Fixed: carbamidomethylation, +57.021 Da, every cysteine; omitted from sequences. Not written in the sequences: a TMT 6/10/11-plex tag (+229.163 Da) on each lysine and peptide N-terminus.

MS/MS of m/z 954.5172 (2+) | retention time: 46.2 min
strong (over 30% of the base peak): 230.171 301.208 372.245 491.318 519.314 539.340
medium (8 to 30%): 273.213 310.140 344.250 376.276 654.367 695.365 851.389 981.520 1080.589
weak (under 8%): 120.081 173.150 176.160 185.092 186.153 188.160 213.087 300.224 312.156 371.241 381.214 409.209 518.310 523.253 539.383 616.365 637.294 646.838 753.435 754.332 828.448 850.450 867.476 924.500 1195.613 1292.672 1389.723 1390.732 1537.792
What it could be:
1) AAFPPDVGGNVDYK 99%
Formula: C82[13C]8H136N18[15N]2O25; Precursor mass error: +0.2 ppm; Observed mass: 1907.020 Da
Assigned peaks:
- 376.276: y1
- 539.340: y2
- 654.367: y3
- 753.435: y4
- 867.476: y5
- 924.500: y6
- 981.520: y7
- 1080.589: y8
- 1195.613: y9
- 1292.672: y10
- 646.838: y10^2
- 1389.723: y11
- 695.365: y11^2
- 301.208: b1
- 372.245: b2
- 519.314: b3
- 616.365: b4
- 828.448: b6
- 850.450: y5-NH3
- 273.213: a1
- 344.250: a2
- 491.318: a3
- 185.092: internal PD-CO
- 213.087: internal PD
- 310.140: internal PPD
- 312.156: internal PDV
- 409.209: internal PPDV
- 523.253: internal PPDVGG
- 120.081: Imm-F
- 230.171: cleaved tag
- 1390.732: y11+i

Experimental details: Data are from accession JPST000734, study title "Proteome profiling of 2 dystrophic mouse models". The specimen is from Mus musculus. Proteolytic enzyme: trypsin. Instrument used: Q Exactive. Fragmentation used: HCD.